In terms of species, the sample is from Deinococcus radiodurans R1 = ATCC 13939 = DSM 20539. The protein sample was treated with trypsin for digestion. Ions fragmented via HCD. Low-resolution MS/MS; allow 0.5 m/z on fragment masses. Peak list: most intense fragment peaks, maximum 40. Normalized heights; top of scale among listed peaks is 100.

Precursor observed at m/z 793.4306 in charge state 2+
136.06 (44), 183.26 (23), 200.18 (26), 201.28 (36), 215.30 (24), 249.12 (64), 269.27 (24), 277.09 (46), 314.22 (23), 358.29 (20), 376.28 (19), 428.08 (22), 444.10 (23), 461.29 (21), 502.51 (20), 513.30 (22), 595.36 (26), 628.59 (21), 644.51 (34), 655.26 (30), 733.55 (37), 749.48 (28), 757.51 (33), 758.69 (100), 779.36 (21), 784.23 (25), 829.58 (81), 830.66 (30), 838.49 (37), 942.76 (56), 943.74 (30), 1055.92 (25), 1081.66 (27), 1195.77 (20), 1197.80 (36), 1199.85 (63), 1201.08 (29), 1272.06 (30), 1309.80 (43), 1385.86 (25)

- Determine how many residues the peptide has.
  Peptide length = 16 residues.

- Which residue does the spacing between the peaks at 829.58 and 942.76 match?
  The match is leucine or isoleucine (L/I): gap 113.18, residue mass 113.08.

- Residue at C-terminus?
  Arginine [R].

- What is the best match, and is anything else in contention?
  VTDAGSLLANLEAGVR, 99%

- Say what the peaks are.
  758.69 y7, 829.58 y8, 942.76 y9, 1199.85 y12, 1385.86 y14, 201.28 b2, 444.10 b5, 757.51 b8, 183.26 b2-H2O, 513.30 b6-H2O, 644.51 y6 or b7, 1055.92 y10 or b11, 830.66 y8 13C, 943.74 y9 13C

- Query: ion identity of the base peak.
  m/z 758.69 = y7; the last 7 residues (NLEAGVR), charge 1+.

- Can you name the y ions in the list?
  y7, y8, y9, y12 and y14.

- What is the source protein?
  MobA-like NTP transferase domain-containing protein (DR_2329, Q9RS00), residues 151 to 166.

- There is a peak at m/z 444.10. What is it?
  m/z 444.10 is labelled b5, which refers to the first 5 residues (VTDAG), charge 1+.